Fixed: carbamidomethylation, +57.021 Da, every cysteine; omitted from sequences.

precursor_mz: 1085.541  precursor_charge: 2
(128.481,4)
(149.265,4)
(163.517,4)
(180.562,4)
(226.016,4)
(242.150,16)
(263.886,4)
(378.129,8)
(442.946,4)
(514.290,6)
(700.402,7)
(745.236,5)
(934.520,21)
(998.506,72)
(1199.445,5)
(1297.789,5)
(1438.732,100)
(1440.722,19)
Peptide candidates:
1. LQFDDLPNNGQDISVELPR | 0.60
Observed mass: 2169.067 Da
Fragment assignments:
(128.481,4) ?
(149.265,4) ?
(163.517,4) ?
(180.562,4) ?
(226.016,4) ?
(242.150,16) b2+
(263.886,4) ?
(378.129,8) internal FDD
(442.946,4) ?
(514.290,6) y4+
(700.402,7) y6+
(745.236,5) ?
(934.520,21) ?
(998.506,72) ?
(1199.445,5) ?
(1297.789,5) ?
(1438.732,100) y13+
(1440.722,19) ?

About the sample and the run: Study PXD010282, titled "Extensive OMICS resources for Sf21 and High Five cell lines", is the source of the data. The study's record names Spodoptera frugiperda and Trichoplusia ni. The peptides result from digestion with trypsin. Fragments with a clear isotope pattern were recalculated as singly charged ions.